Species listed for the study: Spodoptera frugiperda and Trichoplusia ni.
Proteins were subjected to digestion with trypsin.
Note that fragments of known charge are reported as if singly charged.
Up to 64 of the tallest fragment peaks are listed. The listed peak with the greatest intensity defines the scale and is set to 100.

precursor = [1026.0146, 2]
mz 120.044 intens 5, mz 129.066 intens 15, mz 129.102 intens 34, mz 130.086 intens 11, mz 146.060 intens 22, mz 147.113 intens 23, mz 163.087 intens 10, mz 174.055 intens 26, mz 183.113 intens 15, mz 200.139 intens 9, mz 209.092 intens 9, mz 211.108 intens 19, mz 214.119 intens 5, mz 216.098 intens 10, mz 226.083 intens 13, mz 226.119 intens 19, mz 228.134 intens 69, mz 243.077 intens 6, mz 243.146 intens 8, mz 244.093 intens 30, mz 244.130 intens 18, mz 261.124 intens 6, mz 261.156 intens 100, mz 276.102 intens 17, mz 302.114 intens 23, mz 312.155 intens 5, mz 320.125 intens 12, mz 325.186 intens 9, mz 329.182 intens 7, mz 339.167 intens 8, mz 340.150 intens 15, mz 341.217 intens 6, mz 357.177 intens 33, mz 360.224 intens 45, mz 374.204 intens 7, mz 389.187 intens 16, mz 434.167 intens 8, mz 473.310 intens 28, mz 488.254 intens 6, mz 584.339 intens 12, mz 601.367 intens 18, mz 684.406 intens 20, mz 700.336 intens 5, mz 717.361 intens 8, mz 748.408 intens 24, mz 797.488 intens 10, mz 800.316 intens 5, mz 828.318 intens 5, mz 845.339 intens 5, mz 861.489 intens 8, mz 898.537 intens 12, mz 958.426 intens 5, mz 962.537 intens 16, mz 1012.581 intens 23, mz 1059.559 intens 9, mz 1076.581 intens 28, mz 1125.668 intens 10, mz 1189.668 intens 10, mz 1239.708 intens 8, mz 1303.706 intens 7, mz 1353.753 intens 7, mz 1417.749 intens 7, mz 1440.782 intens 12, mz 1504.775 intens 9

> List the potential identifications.
LNEW[Trp->Kynurenin]SNNLNTLM[Oxidation]QLVNK (prob. 0.90)

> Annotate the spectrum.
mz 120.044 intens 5 [?], mz 129.066 intens 15 [?], mz 129.102 intens 34 [y1-H2O], mz 130.086 intens 11 [y1-NH3], mz 146.060 intens 22 [?], mz 147.113 intens 23 [y1], mz 163.087 intens 10 [?], mz 174.055 intens 26 [?], mz 183.113 intens 15 [?], mz 200.139 intens 9 [a2], mz 209.092 intens 9 [?], mz 211.108 intens 19 [b2-NH3], mz 214.119 intens 5 [int VN], mz 216.098 intens 10 [int NT], mz 226.083 intens 13 [int NE-H2O], mz 226.119 intens 19 [?], mz 228.134 intens 69 [b2], mz 243.077 intens 6 [?], mz 243.146 intens 8 [y2-H2O], mz 244.093 intens 30 [int NE], mz 244.130 intens 18 [y2-NH3], mz 261.124 intens 6 [?], mz 261.156 intens 100 [y2], mz 276.102 intens 17 [int M[Oxidation]Q], mz 302.114 intens 23 [int EW[Trp->Kynurenin]-H2O], mz 312.155 intens 5 [?], mz 320.125 intens 12 [int EW[Trp->Kynurenin]], mz 325.186 intens 9 [?], mz 329.182 intens 7 [a3], mz 339.167 intens 8 [b3-H2O], mz 340.150 intens 15 [b3-NH3], mz 341.217 intens 6 [int QLV], mz 357.177 intens 33 [b3], mz 360.224 intens 45 [y3], mz 374.204 intens 7 [?], mz 389.187 intens 16 [int LM[Oxidation]Q], mz 434.167 intens 8 [int NEW[Trp->Kynurenin]], mz 473.310 intens 28 [y4], mz 488.254 intens 6 [int M[Oxidation]QLV], mz 584.339 intens 12 [y5-NH3], mz 601.367 intens 18 [y5], mz 684.406 intens 20 [y6-CH4SO], mz 700.336 intens 5 [?], mz 717.361 intens 8 [?], mz 748.408 intens 24 [y6], mz 797.488 intens 10 [y7-CH4SO], mz 800.316 intens 5 [?], mz 828.318 intens 5 [?], mz 845.339 intens 5 [b7-NH3], mz 861.489 intens 8 [y7], mz 898.537 intens 12 [y8-CH4SO], mz 958.426 intens 5 [b8-NH3], mz 962.537 intens 16 [y8], mz 1012.581 intens 23 [y9-CH4SO], mz 1059.559 intens 9 [y9-NH3], mz 1076.581 intens 28 [y9], mz 1125.668 intens 10 [y10-CH4SO], mz 1189.668 intens 10 [y10], mz 1239.708 intens 8 [y11-CH4SO], mz 1303.706 intens 7 [y11], mz 1353.753 intens 7 [y12-CH4SO], mz 1417.749 intens 7 [y12], mz 1440.782 intens 12 [y13-CH4SO], mz 1504.775 intens 9 [y13]

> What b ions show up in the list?
b2 and b3.